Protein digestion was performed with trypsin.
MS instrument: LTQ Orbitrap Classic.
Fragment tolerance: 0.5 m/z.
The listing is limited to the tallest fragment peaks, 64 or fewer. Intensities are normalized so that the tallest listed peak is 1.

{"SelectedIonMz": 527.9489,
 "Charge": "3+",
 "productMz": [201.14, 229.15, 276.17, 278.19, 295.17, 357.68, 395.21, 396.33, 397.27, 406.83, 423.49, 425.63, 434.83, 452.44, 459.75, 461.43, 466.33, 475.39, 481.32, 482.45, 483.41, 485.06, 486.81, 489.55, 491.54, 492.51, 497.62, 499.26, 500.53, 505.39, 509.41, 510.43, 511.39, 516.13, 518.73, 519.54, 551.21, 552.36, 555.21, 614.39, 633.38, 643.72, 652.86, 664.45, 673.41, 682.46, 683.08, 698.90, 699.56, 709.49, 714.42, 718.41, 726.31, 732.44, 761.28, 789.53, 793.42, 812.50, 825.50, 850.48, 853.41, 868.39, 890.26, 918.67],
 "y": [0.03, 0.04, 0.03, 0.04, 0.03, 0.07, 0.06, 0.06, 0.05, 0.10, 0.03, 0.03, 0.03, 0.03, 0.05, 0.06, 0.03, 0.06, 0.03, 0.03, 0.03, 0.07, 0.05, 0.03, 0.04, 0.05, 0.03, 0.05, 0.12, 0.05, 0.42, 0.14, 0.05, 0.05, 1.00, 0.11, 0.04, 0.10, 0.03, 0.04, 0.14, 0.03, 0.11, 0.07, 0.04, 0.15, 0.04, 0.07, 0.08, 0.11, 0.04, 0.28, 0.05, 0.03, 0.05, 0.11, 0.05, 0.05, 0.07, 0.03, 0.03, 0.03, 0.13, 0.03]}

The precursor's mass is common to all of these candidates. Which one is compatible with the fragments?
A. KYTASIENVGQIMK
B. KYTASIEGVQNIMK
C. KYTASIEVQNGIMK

Choice B, KYTASIEGVQNIMK. The counts of b and y ions that match are 14 for A, 19 for B and 14 for C.

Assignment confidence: confident
Peaks accounted for: 278.19 is y2; 505.39 is y4; 633.38 is y5; 652.86 is b12^2+; 664.45 is b6; 709.49 is b13-H2O^2+; 718.41 is b13^2+ or y13-H2O^2+; 732.44 is y6; 789.53 is y7; 793.42 is b7; 850.48 is b8; 918.67 is y8